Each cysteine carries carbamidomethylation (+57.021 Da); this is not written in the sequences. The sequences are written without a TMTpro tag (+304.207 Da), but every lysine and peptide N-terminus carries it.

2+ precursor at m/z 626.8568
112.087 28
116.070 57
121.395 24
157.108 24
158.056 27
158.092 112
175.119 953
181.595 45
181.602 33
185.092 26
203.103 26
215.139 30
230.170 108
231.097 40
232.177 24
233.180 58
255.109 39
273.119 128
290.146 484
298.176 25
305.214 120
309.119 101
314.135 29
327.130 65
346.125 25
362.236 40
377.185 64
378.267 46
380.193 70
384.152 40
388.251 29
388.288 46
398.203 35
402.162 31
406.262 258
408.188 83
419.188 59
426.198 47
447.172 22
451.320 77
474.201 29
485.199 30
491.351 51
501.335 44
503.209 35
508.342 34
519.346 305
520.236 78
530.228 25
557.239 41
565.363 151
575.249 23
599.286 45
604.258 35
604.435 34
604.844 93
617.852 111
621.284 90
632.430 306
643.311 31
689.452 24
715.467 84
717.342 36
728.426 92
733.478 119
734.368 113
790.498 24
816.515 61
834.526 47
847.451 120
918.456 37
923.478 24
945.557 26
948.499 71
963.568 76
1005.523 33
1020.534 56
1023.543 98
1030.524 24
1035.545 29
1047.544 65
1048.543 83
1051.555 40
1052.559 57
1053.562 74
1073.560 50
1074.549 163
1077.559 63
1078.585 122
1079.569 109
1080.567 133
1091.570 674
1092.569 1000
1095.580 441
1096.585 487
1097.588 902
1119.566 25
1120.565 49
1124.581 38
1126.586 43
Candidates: {"TILTTEDR": "high"}
Modified residues: only the fixed ones; Calculated mass: 1251.6995 Da; Matched intensity: 38%; Bonds covered: 7 of 7
Matched peaks: Imm-R-NH3 at 112.09, y1-H2O at 157.11, y1-NH3 at 158.09, y1 at 175.12, y2-NH3 at 273.12, y2 at 290.15, tag ion at 305.21, internal-TED at 346.13, a1 at 378.27, y3-NH3 at 402.16, b1 at 406.26, y3 at 419.19, internal-TTED at 447.17, a2 at 491.35, b2-H2O at 501.34, y4-NH3 at 503.21, b2 at 519.35, y4 at 520.24, y5-NH3 at 604.26, a3 at 604.44, prec-H2O++ at 617.85, y5 at 621.28, b3 at 632.43, b4-H2O at 715.47, y6-NH3 at 717.34, b4 at 733.48, y6 at 734.37, b5-H2O at 816.52, b5 at 834.53, y7 at 847.45, b6-H2O at 945.56, b6 at 963.57, b7 at 1078.59

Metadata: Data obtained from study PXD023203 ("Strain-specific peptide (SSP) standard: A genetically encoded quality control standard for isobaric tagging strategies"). Organism of origin: Mus musculus. Proteolytic enzyme: trypsin. Precursors were fragmented using HCD; instrument: Orbitrap Eclipse.